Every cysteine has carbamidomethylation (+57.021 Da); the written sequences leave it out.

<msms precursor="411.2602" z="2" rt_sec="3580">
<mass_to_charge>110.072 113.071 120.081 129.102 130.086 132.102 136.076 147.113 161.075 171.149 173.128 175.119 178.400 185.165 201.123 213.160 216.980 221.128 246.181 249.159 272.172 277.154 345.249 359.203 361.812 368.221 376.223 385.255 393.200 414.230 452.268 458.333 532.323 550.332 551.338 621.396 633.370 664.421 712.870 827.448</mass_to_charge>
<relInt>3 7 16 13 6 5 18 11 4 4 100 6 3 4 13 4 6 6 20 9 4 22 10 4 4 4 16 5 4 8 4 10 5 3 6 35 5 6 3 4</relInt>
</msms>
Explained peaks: 129.10 y(1)-H2O | 130.09 y(1)-NH3 | 136.08 immonium Y | 147.11 y(1) | 173.13 a(2) | 185.17 internal LV-CO | 201.12 b(2) | 213.16 internal LV | 246.18 y(2) | 249.16 internal LY-CO | 277.15 internal LY | 345.25 y(3) | 376.22 internal YLV | 458.33 y(4) | 621.40 y(5)
Match: SLYLVVK (prob. 99%)
Modifications: none
Formula: C40H68N8O10
Precursor error: +0.0 ppm
Explained intensity: 69%
Protein's organism: Phaffia rhodozyma
Precursor neutral mass: 820.506 Da

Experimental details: Material from Phaffia rhodozyma was analysed. Sample conditions: strain: CBS 6938; material: cells; time: 12 h culture; extract: K-ε-GG ubiquitin remnant peptide enrichment. The enzyme used for digestion was trypsin. Fragmentation: HCD; instrument: Q Exactive HF-X.